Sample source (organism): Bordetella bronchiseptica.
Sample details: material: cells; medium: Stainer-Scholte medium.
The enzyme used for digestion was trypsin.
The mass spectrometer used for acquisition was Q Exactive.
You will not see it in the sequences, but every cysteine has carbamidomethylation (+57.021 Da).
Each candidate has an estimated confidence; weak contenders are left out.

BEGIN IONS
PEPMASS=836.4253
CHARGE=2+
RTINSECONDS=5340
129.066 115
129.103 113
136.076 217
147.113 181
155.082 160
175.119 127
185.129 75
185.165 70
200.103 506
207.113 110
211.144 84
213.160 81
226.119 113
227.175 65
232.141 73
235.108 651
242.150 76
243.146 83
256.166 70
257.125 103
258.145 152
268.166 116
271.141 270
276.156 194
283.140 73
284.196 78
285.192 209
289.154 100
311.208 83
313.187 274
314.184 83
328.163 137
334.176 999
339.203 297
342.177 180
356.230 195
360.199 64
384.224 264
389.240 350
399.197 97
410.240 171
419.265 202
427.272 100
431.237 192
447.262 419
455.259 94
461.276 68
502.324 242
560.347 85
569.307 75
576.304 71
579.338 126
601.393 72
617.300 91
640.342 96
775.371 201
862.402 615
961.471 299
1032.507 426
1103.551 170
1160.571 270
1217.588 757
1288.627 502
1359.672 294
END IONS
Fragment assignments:
mz,ion
129.066,b2
175.119,y1
185.129,internal-AL
200.103,b3
232.141,y2
242.150,internal-GAL
256.166,internal-ALA
257.125,internal-AAGG
258.145,internal-AVS
285.192,a4
313.187,b4
356.230,a5
360.199,y4
384.224,b5
431.237,y5
455.259,b6
569.307,b8
617.300,y7
640.342,b9
775.371,y9
862.402,y10
961.471,y11
1032.507,y12
1103.551,y13
1160.571,y14
1217.588,y15
1288.627,y16
1359.672,y17
Ranked matches: {"AGALAAGGAAVSGTGEAGAGR": "confident"}
PTMs: none | Elemental formula: C67H114N24O26 | Calculated monoisotopic mass: 1670.8336 Da | Share of listed intensity explained: 49% | Bonds covered: 16 of 20 | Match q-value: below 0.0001 | Species: Bordetella bronchiseptica | Neutral mass: 1670.836 Da | Order not shown by the fragments: A1-G2, G13-T14, G15-E16, G18-A19